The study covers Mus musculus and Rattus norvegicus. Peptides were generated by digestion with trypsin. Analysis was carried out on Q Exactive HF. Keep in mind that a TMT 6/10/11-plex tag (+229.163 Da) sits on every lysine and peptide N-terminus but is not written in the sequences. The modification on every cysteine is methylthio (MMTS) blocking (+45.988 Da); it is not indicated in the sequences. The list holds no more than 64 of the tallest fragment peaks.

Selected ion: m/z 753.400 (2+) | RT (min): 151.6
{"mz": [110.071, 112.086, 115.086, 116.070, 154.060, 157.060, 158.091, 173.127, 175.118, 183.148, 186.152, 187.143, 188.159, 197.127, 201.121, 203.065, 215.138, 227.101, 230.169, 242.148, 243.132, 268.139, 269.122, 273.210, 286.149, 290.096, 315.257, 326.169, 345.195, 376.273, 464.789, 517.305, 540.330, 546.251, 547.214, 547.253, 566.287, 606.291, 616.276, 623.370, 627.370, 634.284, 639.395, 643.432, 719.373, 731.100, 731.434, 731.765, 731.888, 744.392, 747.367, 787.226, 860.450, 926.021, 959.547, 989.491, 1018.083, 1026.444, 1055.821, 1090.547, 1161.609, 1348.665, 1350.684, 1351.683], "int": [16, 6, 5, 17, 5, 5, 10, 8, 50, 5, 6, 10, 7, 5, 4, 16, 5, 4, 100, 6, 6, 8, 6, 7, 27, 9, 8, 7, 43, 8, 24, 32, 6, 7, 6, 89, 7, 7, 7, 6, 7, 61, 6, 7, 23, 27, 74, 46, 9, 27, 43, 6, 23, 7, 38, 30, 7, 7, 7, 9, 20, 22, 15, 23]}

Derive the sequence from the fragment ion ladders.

From precursor m/z 753.400 and charge 2+, the neutral mass comes to 1504.785 Da.

y series, C-terminal residue first, counted from water plus a proton (19.018):
y1 175.118: +156.100 = R
y ion 517.305: +342.187 = possibly R + W (order not shown)
y ion 959.547: +442.242 = residues left unassigned
y ion 1161.609: +202.062 = possibly A + M, or D + S (order not shown)
From the last y ion to the whole peptide (MH+): 344.18 = D with the terminal +229.16

b series from the N-terminal end, starting value H+ (1.007):
b1 345.195: +344.188 = D with the terminal +229.16
b3 547.253: +202.058 = possibly A + M, or D + S (order not shown)
b4 634.284: +87.031 = S
b5 747.367: +113.083 = L/I
b6 860.450: +113.083 = L/I
b7 989.491: +129.041 = E
b8 1090.547: +101.056 = T
The gap from the last b ion to the whole peptide (MH+, less water) is 397.24, which corresponds to residues left unassigned

b 1090.547 plus y 175.118 differs from the neutral mass plus two protons by 241.13 = possibly L/I + Q (order not shown)

These singly charged ions give only part of the sequence: D{202.058}SLLET{241.13}R. Each L may be isoleucine.

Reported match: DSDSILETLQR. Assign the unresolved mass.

202.058 Da is SD, whose residues add up to 202.059.
241.13 Da is LQ, whose residues add up to 241.143.
The whole peptide comes to 1504.794 Da, against 1504.785 measured.

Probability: 99%
Fragment ions: 112.086 -> R-NH3 immonium | 158.091 -> y1-NH3 | 173.127 -> int SI-CO | 175.118 -> y1 | 187.143 -> int TL-CO | 197.127 -> int TL-H2O | 201.121 -> int SI | 203.065 -> int SD | 215.138 -> int TL | 230.169 -> whole tag | 242.148 -> int LQ | 243.132 -> int LE | 286.149 -> y2-NH3 | 290.096 -> int SDS | 345.195 -> b1 | 517.305 -> y4 | 547.253 -> b3 | 606.291 -> a4 | 616.276 -> b4-H2O | 634.284 -> b4 | 719.373 -> a5 | 744.392 -> prec-H2O^2 | 747.367 -> b5 | 860.450 -> b6 | 959.547 -> y8 | 989.491 -> b7 | 1090.547 -> b8 | 1161.609 -> y10